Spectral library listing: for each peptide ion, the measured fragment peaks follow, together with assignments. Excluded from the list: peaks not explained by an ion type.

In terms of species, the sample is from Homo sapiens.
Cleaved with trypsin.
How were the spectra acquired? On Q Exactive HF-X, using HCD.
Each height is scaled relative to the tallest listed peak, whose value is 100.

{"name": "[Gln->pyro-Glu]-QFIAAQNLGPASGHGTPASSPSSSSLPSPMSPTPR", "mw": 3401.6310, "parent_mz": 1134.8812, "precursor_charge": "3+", "msms": {"314.145": [4, "int. AQN"], "344.195": [4, "a3"], "372.190": [26, "b3"], "393.201": [6, "y7^2+"], "443.228": [36, "b4"], "470.270": [8, "y4"], "485.243": [5, "y9^2+"], "514.264": [21, "b5"], "557.301": [8, "y5"], "642.326": [4, "b6"], "756.363": [11, "b7"], "764.375": [4, "y15^2+"], "785.393": [16, "y7"], "869.446": [25, "b8"], "872.430": [5, "y8"], "935.450": [4, "y19^2+"], "969.478": [100, "y9"], "1082.562": [7, "y10"], "1169.592": [7, "y11"], "1239.089": [7, "y26^2+"], "1256.626": [5, "y12"], "1258.584": [4, "y27-H2O^2+"], "1267.590": [17, "y27^2+"], "1381.168": [5, "y29^2+"], "1436.671": [4, "y30-NH3^2+"], "1527.742": [13, "y15"], "1533.741": [9, "b16"], "1701.824": [7, "b18"], "1857.886": [4, "b20-H2O"], "1869.894": [7, "y19"]}}
Match confidence: 99%

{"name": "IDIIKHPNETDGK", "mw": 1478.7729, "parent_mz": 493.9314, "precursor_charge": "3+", "msms": {"102.055": [8, "immonium E"], "110.071": [30, "immonium H"], "129.102": [100, "y1-H2O"], "130.086": [22, "y1-NH3"], "147.112": [42, "y1"], "201.123": [38, "a2"], "204.134": [34, "y2"], "229.118": [29, "b2"], "449.201": [9, "y8^2+"], "513.248": [10, "y9^2+"], "569.789": [9, "y10^2+"], "626.329": [8, "y11^2+"], "683.852": [27, "y12^2+"], "760.343": [28, "y7"], "897.397": [10, "y8"]}}
Match confidence: 99%